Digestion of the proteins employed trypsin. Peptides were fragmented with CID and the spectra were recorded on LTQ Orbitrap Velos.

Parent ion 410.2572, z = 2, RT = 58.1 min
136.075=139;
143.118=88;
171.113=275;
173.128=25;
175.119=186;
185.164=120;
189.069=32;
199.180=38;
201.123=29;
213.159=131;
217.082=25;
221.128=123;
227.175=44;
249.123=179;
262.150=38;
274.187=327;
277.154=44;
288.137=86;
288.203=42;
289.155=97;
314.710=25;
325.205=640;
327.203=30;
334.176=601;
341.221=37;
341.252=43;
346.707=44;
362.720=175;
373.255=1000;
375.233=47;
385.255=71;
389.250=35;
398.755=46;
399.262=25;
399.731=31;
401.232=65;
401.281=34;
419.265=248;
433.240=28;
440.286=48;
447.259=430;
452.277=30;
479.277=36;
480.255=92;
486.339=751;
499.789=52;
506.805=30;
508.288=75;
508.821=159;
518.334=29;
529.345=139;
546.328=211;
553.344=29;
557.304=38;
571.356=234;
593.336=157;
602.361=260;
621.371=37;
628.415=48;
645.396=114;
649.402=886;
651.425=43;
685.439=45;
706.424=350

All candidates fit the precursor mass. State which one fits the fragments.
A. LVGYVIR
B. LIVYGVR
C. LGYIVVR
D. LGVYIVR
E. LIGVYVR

Chosen: C (LGYIVVR). Matching the b and y ions to the spectrum gives 6 for A, 7 for B, 12 for C, 9 for D and 7 for E.

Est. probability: 99%
Marked peaks: 175.119 is y_1 +R, 274.187 is y_2 +V, 373.255 is y_3 +V, 486.339 is y_4 +I, 649.402 is y_5 +Y, 325.205 is y_5++, 706.424 is y_6 +G, 171.113 is b_2 +LG, 334.176 is b_3 +Y, 447.259 is b_4 +I, 546.328 is b_5 +V, 645.396 is b_6 +V, 143.118 is a_2, 419.265 is a_4, 518.334 is a_5, 185.164 is IV-CO internal, 213.159 is IV internal, 277.154 is YI internal, 136.075 is immonium Y